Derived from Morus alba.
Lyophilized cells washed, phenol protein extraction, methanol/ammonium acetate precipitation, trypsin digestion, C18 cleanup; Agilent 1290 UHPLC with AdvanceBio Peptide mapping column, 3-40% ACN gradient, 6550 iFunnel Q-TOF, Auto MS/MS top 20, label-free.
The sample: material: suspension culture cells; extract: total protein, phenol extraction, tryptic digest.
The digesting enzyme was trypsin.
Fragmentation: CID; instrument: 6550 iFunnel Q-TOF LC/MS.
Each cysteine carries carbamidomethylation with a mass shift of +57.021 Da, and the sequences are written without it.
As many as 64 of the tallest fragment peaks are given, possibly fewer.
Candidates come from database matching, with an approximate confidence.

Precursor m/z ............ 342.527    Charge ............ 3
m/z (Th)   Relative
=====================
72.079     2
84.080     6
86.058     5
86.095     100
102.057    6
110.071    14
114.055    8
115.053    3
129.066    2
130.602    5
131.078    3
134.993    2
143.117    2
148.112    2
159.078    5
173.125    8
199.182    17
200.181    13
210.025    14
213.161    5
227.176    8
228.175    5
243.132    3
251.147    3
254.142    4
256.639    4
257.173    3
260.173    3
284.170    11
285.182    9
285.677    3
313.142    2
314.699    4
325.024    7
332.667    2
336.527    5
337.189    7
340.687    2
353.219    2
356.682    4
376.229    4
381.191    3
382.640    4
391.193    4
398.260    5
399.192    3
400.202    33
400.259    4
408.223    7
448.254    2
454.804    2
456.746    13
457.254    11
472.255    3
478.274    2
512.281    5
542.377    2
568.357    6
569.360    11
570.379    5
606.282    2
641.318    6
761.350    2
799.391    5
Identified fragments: 284.170 -> y2 | 399.192 -> y3 | 512.281 -> y4 | 641.318 -> y5 | 356.682 -> y6(2+) | 799.391 -> y7 | 400.202 -> y7(2+) | 456.746 -> y8(2+) | 227.176 -> b2 | 381.191 -> y3-18 | 391.193 -> y7-18(2+) | 199.182 -> a2 | 336.527 -> precursor-18(3+) | 243.132 -> int EL | 84.080 -> immonium K-17 | 86.095 -> immonium L/I | 110.071 -> immonium H
Top candidate: ILSAELDHK, 0.99
Elemental formula: C45H76N12O15; Share of listed intensity explained: 52%; Cleavages seen: 7 of 8; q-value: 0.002; Protein: Mitochondrial import receptor subunit TOM40-1-like protein (L484_021734, W9RWE4); Measured neutral mass: 1024.559 Da; Peptide ends: one end was not made by the enzyme; Residues whose order the peaks leave open: H8-K9